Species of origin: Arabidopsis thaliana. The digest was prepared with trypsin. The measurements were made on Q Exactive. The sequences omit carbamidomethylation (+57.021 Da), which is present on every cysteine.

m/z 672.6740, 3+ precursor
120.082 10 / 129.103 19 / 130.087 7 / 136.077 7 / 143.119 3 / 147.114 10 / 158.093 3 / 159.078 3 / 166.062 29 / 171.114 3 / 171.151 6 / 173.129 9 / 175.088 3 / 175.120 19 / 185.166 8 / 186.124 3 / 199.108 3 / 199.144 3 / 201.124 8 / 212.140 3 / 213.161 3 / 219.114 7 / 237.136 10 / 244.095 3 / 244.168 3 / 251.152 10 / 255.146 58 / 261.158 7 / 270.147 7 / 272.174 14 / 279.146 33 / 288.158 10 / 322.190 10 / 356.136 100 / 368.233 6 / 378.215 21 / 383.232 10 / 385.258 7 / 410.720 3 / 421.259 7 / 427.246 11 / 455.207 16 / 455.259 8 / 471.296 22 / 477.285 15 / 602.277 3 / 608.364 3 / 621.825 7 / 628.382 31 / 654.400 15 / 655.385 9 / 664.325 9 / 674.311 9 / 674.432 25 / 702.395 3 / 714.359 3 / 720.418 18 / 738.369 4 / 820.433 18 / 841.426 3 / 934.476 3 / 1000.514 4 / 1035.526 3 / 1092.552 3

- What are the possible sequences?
  (fo)-HIVVVGSM(ox)GGTNPDHPLNK
Probability: 0.90
Alternatives: none found

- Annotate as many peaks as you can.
  - 129.103: y1-H2O
- 130.087: y1-NH3
- 147.114: y1
- 166.062: b1
- 251.152: a2
- 261.158: y2
- 279.146: b2
- 378.215: b3
- 410.720: y7^2
- 471.296: y4
- 477.285: b4
- 608.364: y5
- 702.395: b7-H2O
- 720.418: b7
- 820.433: y7
- 934.476: y8
- 1035.526: y9
- 1092.552: y10

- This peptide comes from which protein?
  Uncharacterized protein At5g02240 (At5g02240, Q94EG6), residues 127 to 145 (shared; other genes: 4).

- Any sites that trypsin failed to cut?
  Count: 0.

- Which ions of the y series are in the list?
  y1, y2, y4, y5, y7, y8, y9 and y10.